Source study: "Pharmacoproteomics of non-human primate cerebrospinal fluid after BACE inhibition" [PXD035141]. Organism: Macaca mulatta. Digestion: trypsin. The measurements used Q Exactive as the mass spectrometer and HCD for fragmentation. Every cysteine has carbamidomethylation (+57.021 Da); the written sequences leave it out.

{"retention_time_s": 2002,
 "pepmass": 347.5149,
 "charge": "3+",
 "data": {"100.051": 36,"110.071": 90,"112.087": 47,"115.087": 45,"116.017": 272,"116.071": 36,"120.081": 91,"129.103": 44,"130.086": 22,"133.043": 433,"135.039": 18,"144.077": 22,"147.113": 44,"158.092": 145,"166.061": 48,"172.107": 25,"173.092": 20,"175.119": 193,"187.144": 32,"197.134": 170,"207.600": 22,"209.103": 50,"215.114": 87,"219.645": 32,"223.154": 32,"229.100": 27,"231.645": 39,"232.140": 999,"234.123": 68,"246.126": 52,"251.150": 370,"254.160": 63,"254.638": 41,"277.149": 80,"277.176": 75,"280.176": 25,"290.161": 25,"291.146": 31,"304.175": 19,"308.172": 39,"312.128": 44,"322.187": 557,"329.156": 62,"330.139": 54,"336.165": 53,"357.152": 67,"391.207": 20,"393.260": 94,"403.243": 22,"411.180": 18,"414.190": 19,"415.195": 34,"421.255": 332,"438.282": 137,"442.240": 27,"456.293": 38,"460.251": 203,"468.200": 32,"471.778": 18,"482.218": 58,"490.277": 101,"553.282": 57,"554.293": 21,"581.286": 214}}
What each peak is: {"y1 +R": 175.119, "y2 +G": 232.140, "y4 +IN[+0.9840]": 460.251, "b2 +LH": 251.150, "b3 +A": 322.187, "b4 +V": 421.255, "b5 +C": 581.286, "b5^2+": 291.146, "y1-NH3": 158.092, "y2-NH3": 215.114, "y3-H2O": 329.156, "y3-NH3": 330.139, "y4-H2O": 442.240, "b3-H2O": 304.175, "b4-H2O": 403.243, "a2": 223.154, "a4": 393.260, "int. HA": 209.103, "int. HAV": 308.172, "int. HAVC": 468.200, "imm H": 110.071, "imm R-NH3": 112.087, "imm C(cam)": 133.043}
Matches: {"LHAVCIN[+0.9840]GR": "99%"}
Formula: C43H73N15O13S | Monoisotopic mass: 1039.5233 Da | Cleavages seen: 6 of 8 | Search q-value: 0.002 | Source protein: Complement factor H (CFH, H9H3P6) | Residues: 788-796 | Neutral mass: 1039.523 Da | Order not fixed by the main ion series: L1-H2, I6-N7